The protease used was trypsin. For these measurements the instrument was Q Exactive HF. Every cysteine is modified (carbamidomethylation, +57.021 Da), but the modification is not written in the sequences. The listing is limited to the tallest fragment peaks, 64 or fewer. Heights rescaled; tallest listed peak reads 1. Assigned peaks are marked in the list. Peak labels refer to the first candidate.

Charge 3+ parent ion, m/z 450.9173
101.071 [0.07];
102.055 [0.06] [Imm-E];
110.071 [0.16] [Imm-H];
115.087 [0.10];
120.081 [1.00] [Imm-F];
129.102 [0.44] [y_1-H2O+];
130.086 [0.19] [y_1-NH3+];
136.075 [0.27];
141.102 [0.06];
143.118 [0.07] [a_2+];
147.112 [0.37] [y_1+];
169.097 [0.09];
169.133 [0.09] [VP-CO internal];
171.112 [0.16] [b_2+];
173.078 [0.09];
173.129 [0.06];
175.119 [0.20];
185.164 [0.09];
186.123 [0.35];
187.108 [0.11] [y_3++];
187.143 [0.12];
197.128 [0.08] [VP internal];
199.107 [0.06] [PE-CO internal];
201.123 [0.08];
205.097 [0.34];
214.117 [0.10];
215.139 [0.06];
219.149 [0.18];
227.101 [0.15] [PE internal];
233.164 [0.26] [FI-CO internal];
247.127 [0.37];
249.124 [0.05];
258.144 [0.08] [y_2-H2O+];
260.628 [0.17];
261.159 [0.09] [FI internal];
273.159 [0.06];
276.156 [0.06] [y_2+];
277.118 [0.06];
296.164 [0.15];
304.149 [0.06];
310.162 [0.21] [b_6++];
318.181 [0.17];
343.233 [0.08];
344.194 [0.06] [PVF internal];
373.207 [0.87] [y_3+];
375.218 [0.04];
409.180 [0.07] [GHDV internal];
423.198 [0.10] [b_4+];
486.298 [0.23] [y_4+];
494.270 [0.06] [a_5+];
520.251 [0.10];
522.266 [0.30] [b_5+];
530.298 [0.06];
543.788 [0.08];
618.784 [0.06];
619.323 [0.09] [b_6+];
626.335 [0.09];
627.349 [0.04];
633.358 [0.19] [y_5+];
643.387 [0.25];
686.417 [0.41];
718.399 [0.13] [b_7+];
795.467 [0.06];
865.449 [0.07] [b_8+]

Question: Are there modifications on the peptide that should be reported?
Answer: None.

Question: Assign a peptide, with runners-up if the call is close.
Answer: IGHDVPVFIPEK
Assignment confidence: high

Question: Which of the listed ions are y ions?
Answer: y1, y2, y3, y4 and y5.

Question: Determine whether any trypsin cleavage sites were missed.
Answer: None present.